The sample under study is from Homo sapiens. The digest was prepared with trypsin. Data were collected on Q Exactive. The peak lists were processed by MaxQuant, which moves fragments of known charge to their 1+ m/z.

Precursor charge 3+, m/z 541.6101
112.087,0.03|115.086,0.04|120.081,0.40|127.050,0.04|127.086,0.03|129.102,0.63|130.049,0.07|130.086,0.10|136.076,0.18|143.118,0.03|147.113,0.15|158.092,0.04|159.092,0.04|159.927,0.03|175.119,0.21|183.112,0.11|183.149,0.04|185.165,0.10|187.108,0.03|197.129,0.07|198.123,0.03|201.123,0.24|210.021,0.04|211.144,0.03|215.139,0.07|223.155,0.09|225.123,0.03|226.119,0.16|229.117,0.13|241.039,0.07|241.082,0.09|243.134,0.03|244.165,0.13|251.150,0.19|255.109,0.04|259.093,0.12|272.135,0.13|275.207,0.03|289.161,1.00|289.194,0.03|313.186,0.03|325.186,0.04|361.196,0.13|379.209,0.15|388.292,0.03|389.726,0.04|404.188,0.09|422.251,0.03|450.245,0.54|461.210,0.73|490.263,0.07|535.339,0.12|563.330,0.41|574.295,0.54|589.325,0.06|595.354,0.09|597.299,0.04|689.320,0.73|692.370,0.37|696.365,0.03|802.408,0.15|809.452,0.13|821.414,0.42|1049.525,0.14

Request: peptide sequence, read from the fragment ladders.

Precursor record: m/z 541.6101 | charge 3+ | neutral mass 1621.808 Da.

y fragments, read from the C-terminus, starting with one water and one proton (19.018):
y1 175.119: +156.101 = R
y2 289.161: +114.042 = N
y3 404.188: +115.027 = D
y4 461.210: +57.022 = G
y5 574.295: +113.085 = L/I
y6 689.320: +115.025 = D
y7 802.408: +113.088 = L/I
From the end of the y ladder to the whole peptide (MH+): 820.41 = a gap (residues unknown)

b ions in order from the N-terminus, measured from a proton (1.007):
b2 251.150: +250.143 = maybe H + L/I; order not shown
b3 379.209: +128.059 = Q
b4 450.245: +71.036 = A
b5 563.330: +113.085 = L/I
b6 692.370: +129.040 = E
b7 821.414: +129.044 = E
b9 1049.525: +228.111 = maybe D + L/I, or E + V, or M + P; order not shown

Reading, N- to C-terminus: <250.143>QALEELDLGDNR (unresolved stretches are given as masses). I and L are not distinguished.

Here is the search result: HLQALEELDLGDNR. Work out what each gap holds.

- HL: calculated 250.143, observed 250.143
Calculated mass 1621.806 Da; observed 1621.808 Da.

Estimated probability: 99%
Matched peaks: 112.087 (imm(R-NH3)), 158.092 (y1-NH3), 175.119 (y1), 201.123 (internal LD-CO), 215.139 (internal LE-CO), 223.155 (a2), 225.123 (internal LE-H2O), 229.117 (internal LD), 241.082 (internal EE-H2O), 243.134 (internal LE), 251.150 (b2), 259.093 (internal EE), 272.135 (y2-NH3), 289.161 (y2), 313.186 (internal LQA), 361.196 (b3-H2O), 379.209 (b3), 404.188 (y3), 422.251 (a4), 450.245 (b4), 461.210 (y4), 563.330 (b5), 574.295 (y5), 689.320 (y6), 692.370 (b6), 802.408 (y7), 821.414 (b7), 1049.525 (b9)